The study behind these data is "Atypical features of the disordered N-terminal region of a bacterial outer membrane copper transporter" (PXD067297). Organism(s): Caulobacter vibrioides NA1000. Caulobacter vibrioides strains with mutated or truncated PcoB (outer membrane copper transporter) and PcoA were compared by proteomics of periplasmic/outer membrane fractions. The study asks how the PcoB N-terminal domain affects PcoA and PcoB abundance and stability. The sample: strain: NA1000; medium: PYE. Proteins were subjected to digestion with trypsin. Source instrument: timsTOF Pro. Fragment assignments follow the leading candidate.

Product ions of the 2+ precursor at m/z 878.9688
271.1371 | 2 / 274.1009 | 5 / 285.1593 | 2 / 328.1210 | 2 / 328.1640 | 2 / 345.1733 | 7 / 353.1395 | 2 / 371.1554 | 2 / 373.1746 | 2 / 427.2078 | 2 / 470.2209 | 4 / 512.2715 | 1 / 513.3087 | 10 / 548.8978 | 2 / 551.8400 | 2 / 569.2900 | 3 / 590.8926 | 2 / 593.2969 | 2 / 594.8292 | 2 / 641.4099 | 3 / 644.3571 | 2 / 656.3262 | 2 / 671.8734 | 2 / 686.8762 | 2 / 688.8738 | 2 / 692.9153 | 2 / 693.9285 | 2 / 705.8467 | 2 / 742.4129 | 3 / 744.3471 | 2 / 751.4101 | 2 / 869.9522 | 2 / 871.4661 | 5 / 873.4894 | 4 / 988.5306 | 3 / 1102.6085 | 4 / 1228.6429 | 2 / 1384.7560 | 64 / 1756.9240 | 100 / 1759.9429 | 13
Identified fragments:
b(3)	274.1009
a(4)	345.1733
b(4)	373.1746
b(5)	470.2209
internal-PVSID	512.2715
y(5)	513.3087
b(6)	569.2900
y(11)^2	594.8292
y(6)	641.4099
y(12)^2	644.3571
b(7)	656.3262
y(14)^2	742.4129
b(8)-H2O	751.4101
precursor-H2O^2	869.9522
y(8)	873.4894
y(9)	988.5306
y(13)	1384.7560
precursor	1756.9240
Putative peptide: ASDVPVSIDTMKPAVAR 0.99
Mods: none
Elemental formula: C75H129N21O25S
Theoretical neutral mass: 1755.9189 Da
Precursor error: +2.3 ppm
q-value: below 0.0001
From protein: Dihydropteroate synthase (CCNA_03332, A0A0H3CCU6)
Protein positions: 80-96
Taxon: Caulobacter vibrioides